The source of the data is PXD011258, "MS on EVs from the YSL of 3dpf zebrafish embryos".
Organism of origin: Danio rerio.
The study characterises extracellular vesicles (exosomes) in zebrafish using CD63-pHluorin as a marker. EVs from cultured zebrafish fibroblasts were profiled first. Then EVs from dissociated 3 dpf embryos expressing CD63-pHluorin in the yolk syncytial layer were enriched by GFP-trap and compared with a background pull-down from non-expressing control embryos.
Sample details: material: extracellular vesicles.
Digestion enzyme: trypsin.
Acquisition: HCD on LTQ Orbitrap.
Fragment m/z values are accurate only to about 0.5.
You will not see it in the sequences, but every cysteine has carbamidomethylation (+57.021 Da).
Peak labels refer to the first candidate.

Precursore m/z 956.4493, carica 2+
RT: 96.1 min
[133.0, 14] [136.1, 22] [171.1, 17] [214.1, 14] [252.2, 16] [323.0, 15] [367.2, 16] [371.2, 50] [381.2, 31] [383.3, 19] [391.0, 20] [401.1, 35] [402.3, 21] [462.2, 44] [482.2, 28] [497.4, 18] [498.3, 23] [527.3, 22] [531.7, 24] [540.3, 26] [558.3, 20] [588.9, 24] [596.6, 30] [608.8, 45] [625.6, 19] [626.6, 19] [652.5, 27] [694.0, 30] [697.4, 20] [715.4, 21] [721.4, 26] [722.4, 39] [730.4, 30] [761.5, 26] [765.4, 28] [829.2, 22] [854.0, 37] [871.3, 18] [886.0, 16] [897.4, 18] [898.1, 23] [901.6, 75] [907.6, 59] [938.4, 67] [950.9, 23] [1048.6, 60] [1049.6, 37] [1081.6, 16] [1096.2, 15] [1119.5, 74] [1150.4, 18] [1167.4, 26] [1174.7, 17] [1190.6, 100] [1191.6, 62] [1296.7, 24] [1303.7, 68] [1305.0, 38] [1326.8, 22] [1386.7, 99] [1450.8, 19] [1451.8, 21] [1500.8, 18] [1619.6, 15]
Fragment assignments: y3 +PER at 401.1; y6 +VSK at 715.4; y8 +GE at 901.6; y9 +F at 1048.6; y10 +A at 1119.5; y11 +A at 1190.6; y12 +L at 1303.7; y12++ at 652.5; y13 +F at 1450.8; y14++ +A at 761.5; b3 +DDC at 391.0; b4 +A at 462.2; b6 +FL at 722.4; b12 at 1296.7; y3-H2O at 383.3; y6-H2O at 697.4; a7 at 765.4; y9 isotope at 1049.6; y11 isotope at 1191.6; y13 isotope at 1451.8
Peptide: DDCAFLAAFGEVSKPER (prob. 99%)
Chemical formula: C83H126N22O28S; Calculated mass: 1910.8833 Da; Error: +0.4 ppm; Share of listed intensity explained: 41%; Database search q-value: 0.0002; Taxon: Danio rerio